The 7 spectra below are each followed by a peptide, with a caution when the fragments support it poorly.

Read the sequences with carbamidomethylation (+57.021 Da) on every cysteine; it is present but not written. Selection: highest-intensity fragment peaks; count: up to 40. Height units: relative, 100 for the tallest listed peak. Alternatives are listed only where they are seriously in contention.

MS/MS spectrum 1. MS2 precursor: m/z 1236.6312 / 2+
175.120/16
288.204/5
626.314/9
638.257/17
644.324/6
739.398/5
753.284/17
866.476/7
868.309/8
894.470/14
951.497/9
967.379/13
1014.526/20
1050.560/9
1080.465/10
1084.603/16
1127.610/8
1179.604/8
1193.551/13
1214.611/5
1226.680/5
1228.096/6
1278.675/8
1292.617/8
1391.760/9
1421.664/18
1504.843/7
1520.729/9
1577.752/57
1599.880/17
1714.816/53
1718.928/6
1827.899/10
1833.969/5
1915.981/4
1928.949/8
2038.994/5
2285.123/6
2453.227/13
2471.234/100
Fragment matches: 2471.234: parent, 1014.526: b17-H2O++, 175.120: y1, 626.314: b10++, 739.398: y13++
Match: PYWFADTIRTWVAQRPGHGGR selected as M+1 - 0.55

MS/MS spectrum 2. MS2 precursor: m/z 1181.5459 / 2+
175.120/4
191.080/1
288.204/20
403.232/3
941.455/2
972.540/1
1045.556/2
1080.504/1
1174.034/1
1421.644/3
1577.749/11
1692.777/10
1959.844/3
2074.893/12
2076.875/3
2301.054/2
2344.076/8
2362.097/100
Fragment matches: 2362.097: parent, 288.204: y2, 2074.893: b18, 1577.749: y13, 1692.777: y14, 175.120: y1, 1421.644: y12, 403.232: y3, 941.455: b8
Match: ASPLWDDRPHGGYYTQDDIR - 0.90
PTMs: none
Organism: Streptomyces rimosus

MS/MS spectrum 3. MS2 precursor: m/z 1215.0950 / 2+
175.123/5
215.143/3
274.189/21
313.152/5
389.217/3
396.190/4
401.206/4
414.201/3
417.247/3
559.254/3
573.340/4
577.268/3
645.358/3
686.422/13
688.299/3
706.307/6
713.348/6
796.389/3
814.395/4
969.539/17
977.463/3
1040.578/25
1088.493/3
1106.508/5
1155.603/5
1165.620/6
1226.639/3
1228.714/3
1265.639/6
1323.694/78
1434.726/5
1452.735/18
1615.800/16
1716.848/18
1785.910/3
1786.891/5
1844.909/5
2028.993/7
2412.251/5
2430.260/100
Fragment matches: 1323.694: y13, 1040.578: y10, 274.189: y2, 1716.848: y16, 1452.735: y14, 969.539: y9, 1615.800: y15, 686.422: y6, 2028.993: y20, 713.348: b8, 1106.508: b11, 313.152: internal PSGA, 1844.909: y18, 1434.726: y14-H2O, 1155.603: y11, 814.395: b9, 401.206: b4, 573.340: y5, 1226.639: y12, 389.217: y3, 1088.493: b11-H2O, 414.201: internal PSGAT, 977.463: b10, 796.389: b9-H2O
Match: LTADPSGATYEPADAPADLALDVR - 0.99
PTMs: none
Organism: Streptomyces rimosus

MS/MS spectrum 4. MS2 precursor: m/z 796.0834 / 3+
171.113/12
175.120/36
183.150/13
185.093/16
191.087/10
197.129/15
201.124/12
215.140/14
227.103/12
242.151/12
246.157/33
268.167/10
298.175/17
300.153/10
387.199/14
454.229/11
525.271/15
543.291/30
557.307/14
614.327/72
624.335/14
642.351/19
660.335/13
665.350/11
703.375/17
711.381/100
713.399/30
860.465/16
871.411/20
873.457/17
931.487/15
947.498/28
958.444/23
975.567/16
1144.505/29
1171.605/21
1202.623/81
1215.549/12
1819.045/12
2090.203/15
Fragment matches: 1202.623: y12, 614.327: y6, 175.120: y1, 246.157: y2, 713.399: y7, 543.291: internal PLGFQ, 947.498: y9, 642.351: b7, 860.465: y8, 185.093: internal PS, 525.271: b6-H2O, 197.129: internal VP, 215.140: a2, 624.335: b7-H2O, 557.307: y5, 171.113: internal IG, 242.151: internal AAV, 454.229: b5-H2O, 268.167: internal AVP, 300.153: b3
Match: EIGTAAVPLGFQPSASFVGPVDAR - 0.90
PTMs: none
Organism: Streptomyces rimosus

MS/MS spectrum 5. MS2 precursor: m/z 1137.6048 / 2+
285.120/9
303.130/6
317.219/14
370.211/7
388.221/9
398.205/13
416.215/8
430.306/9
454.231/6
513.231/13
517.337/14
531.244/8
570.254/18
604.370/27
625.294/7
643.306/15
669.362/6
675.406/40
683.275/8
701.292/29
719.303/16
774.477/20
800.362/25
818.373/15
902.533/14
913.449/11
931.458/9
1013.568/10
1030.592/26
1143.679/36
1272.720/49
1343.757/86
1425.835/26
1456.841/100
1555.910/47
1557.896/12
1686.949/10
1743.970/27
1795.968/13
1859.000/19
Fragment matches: 1456.841: y14, 1343.757: y13, 1272.720: y12, 1555.910: y15, 675.406: y7, 1143.679: y11, 701.292: b8-H2O, 604.370: y6, 1743.970: y17, 1030.592: y10, 800.362: b9-H2O, 774.477: y8, 1859.000: y18, 570.254: b7-H2O, 719.303: b8, 818.373: b9, 317.219: y3, 902.533: y9, 517.337: y5, 513.231: b6-H2O, 398.205: b5-H2O, 913.449: b10-H2O, 1013.568: y10-NH3, 1686.949: y16, 388.221: a5, 285.120: b4-H2O, 931.458: b10, 430.306: y4, 531.244: b6, 416.215: b5, 370.211: internal LQQ, 303.130: b4
Match: SGTGLDGMVLAELQQVASSLGIK - 0.99
PTMs: none
Organism: Streptomyces rimosus

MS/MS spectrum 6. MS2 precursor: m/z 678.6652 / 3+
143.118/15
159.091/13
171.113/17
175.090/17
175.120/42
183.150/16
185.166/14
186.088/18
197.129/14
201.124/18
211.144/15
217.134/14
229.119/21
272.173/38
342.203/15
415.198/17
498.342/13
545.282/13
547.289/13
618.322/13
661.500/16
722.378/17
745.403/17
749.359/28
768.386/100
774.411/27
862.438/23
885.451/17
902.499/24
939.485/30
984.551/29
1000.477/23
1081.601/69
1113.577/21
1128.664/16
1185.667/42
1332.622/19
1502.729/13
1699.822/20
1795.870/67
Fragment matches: 175.120: y1, 939.485: y8, 1332.622: y11, 171.113: b2, 745.403: y6, 143.118: a2, 545.282: y4, 1502.729: y13, 159.091: W immonium
Match: GLYPTAVDFMGHSLPSWR - 0.90
PTMs: none
Organism: Streptomyces rimosus

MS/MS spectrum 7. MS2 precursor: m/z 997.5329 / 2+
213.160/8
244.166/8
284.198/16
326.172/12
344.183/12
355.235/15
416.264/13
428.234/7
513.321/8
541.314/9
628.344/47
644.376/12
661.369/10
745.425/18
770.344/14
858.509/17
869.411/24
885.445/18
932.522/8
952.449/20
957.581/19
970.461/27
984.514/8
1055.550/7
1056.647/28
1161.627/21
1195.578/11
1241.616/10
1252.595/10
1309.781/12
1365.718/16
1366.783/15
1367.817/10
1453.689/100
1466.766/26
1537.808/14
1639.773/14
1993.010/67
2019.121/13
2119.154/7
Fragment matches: 1466.766: y15, 1161.627: y12, 1365.718: y14, 1537.808: y16, 344.183: b3, 326.172: b3-H2O, 661.369: y7, 244.166: y2, 932.522: y10
Match: LTELATGFTQTAVAAGAFPK - 0.90
PTMs: none
Organism: Streptomyces rimosus

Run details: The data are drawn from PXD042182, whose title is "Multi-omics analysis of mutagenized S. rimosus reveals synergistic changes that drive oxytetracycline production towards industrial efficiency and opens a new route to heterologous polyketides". The sample under study is from Streptomyces rimosus subsp. rimosus. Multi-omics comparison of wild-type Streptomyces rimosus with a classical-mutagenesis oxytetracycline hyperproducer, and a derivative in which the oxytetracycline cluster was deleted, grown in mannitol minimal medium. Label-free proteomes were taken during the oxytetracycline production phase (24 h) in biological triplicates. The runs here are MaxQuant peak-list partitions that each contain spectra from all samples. The proteins had been digested by trypsin. Mass spectrometer: Q Exactive HF. Where isotope peaks gave a fragment's charge, it was converted to its singly charged m/z.